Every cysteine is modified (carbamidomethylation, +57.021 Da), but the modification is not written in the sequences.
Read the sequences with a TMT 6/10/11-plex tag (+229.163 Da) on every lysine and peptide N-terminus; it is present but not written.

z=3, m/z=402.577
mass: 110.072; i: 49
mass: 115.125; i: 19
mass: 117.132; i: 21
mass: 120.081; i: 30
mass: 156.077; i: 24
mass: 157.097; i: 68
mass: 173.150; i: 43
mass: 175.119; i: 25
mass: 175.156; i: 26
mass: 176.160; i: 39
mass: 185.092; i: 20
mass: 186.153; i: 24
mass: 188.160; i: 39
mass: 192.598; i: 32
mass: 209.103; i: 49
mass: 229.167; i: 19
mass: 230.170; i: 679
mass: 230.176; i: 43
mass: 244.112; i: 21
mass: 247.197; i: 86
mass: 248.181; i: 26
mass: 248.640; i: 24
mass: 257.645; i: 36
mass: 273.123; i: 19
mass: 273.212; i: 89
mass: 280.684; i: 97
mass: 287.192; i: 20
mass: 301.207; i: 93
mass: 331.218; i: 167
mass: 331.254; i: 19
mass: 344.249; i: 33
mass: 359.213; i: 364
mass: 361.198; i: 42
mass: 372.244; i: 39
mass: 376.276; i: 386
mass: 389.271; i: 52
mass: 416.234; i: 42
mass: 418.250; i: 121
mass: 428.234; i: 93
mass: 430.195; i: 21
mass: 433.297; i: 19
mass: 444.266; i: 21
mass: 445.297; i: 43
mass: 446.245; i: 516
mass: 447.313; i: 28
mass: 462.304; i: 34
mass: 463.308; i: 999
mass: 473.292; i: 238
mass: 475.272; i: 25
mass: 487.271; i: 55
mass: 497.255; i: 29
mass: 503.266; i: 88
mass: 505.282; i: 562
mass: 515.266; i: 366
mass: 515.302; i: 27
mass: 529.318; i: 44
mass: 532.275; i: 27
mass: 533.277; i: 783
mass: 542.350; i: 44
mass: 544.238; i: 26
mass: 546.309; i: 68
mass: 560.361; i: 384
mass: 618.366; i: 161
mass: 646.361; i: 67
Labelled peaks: PS-CO internal at 157.097, PS internal at 185.092, intact tag at 230.170, y3(2+) at 280.684, a1 at 331.218, b1 at 359.213, y1 at 376.276, a2 at 418.250, b2-H2O at 428.234, y2-H2O at 445.297, b2 at 446.245, y2 at 463.308, a3 at 505.282, b3-H2O at 515.266, b3 at 533.277, y3-H2O at 542.350, y3 at 560.361, a4 at 618.366, b4 at 646.361
Possible identities:
1. ESSLPSK	0.99
Formula: C47[13C]8H94N10[15N]2O17; Calculated mass: 1204.7069 Da; Share of listed intensity explained: 76%; Cleavages seen: 6 of 6; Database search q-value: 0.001; Source protein: Erlin-1 (ERLIN1, O75477); Position in protein: 324-330; Precursor neutral mass: 1204.709 Da; Residues the ladder does not order: none

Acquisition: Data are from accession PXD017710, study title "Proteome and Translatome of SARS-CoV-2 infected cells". Species: Homo sapiens. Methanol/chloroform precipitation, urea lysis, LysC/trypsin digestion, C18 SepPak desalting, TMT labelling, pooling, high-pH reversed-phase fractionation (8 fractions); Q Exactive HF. Sample details: run type: fraction series; material: cells; fraction: 4. Digested with trypsin. Mass spectrometer Q Exactive HF, fragmentation HCD.